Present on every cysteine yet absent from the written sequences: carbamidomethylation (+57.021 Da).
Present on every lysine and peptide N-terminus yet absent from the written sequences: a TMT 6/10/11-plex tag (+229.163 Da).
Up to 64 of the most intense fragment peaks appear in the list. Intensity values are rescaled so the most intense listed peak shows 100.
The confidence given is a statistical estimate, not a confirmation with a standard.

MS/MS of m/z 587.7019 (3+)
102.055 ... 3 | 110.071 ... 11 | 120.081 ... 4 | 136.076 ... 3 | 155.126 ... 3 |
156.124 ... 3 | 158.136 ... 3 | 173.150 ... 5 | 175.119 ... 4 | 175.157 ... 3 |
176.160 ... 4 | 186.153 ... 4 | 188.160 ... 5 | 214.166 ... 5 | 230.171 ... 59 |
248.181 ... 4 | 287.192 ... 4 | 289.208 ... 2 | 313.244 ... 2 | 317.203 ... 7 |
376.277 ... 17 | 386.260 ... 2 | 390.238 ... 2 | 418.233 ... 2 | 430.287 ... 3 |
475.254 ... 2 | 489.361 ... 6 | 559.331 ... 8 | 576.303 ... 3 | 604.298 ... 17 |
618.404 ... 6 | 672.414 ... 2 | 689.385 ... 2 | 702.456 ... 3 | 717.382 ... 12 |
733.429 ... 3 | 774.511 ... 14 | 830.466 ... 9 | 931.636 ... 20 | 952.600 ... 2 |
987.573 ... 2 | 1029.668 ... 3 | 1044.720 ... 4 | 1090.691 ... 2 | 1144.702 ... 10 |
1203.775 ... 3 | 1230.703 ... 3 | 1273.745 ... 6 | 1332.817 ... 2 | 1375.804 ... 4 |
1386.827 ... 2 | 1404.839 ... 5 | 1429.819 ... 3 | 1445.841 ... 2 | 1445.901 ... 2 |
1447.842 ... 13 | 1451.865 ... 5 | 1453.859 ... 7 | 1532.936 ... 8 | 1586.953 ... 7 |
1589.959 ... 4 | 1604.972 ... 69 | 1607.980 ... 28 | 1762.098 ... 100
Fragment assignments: 230.17 whole tag | 931.64 y4 | 376.28 y1 | 604.30 b4 | 717.38 b5 | 830.47 b6 | 1044.72 y5 | 287.19 b1 | 102.06 imm. E | 576.30 a4 | 689.39 a5 | 418.23 b2 | 475.25 b3 | 390.24 a2
Best match: GMGELLPTKK
Conf.: 99%
PTMs: only the fixed ones
Calculated mass: 1760.0839 Da
Error: +0.0 ppm
Intensity explained: 28%
Cleavages seen: 7 of 9
Protein's organism: Homo sapiens

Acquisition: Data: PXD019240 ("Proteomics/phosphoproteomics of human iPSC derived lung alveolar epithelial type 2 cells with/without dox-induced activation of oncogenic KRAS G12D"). Sample origin: Homo sapiens. The sample: strain: iPSC line with NKX2-1 GFP and SFTPC tdTomato reporters; material: iPSC-derived alveolar epithelial type 2 cells; genotype: doxycycline-inducible KRAS G12D in AAVS1; extract: whole proteome; tmt mix: doxycycline vs vehicle. Proteolysis was carried out with trypsin. The instrument was Q Exactive HF-X. Fragments with a clear isotope pattern were recalculated as singly charged ions.